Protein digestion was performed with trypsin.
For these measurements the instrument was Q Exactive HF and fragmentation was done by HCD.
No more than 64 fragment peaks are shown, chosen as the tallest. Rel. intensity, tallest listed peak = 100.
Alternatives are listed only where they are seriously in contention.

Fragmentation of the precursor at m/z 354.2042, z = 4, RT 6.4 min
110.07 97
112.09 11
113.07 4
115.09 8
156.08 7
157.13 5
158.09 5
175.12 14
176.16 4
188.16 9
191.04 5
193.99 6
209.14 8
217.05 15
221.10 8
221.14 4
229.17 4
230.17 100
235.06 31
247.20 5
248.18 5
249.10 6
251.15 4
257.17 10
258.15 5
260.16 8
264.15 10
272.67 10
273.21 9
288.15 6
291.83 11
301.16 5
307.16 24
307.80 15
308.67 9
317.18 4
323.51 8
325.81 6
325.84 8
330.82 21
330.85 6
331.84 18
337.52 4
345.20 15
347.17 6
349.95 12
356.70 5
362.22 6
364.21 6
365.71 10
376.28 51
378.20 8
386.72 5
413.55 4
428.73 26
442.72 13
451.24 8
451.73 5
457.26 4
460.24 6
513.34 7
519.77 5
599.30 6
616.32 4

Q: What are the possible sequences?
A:
- (+229.16)-DRDREHK(+229.16) (prob. 99%)

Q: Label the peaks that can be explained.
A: immonium H 110.07, immonium R-NH3 112.09, intact tag 230.17, b2^2+ 251.15, y2^2+ 257.17, b4^3+ 258.15, b5^3+ 301.16, b3^2+ 308.67, b1 345.20, precursor-NH3^4+ 349.95, y1 376.28, b4-NH3^2+ 378.20, b4^2+ 386.72, b5-NH3^2+ 442.72, b5^2+ 451.24, y5^2+ 457.26, y2 513.34, b6^2+ 519.77, b3-NH3 599.30, b3 616.32

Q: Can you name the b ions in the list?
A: b1, b2, b3, b4, b5 and b6.

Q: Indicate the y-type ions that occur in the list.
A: y1, y2 and y5.

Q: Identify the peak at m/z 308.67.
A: The peak at m/z 308.67 comes from b3^2+, that is, the first 3 residues (DRD), charge 2+.